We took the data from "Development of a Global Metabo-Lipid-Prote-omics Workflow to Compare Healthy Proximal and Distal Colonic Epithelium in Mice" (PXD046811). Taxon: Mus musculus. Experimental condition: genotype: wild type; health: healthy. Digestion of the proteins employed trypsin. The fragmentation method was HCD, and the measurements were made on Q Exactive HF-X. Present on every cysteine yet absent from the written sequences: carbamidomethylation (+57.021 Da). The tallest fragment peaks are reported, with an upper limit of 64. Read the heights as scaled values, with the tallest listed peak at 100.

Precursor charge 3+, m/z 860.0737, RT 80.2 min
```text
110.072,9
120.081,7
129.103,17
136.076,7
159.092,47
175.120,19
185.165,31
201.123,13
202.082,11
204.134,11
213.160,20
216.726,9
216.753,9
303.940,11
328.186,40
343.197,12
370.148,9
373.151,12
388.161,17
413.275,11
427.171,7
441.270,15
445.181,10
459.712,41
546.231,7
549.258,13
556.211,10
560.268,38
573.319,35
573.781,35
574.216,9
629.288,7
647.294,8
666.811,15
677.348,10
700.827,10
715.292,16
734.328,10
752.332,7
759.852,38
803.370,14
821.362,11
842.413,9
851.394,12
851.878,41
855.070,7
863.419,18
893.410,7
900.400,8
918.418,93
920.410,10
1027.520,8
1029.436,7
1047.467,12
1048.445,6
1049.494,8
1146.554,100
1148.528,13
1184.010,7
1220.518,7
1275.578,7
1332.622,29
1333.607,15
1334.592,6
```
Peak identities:
- 204.134: y2
- 560.268: y6
- 647.294: y7
- 734.328: y8
- 821.362: y9
- 918.418: y10
- 459.712: y10^2
- 1047.467: y11
- 213.160: b2
- 328.186: b3
- 441.270: b4
- 129.103: y1-18
- 629.288: y7-18
- 900.400: y10-18
- 1029.436: y11-18
- 700.827: b12-18^2
- 1049.494: b19-18^2
- 185.165: a2
- 413.275: a4
Ranking:
#1 LVDIICDKMNESLEPSSSPGSN[Deamidated]GK	80%
Observed mass: 2577.199 Da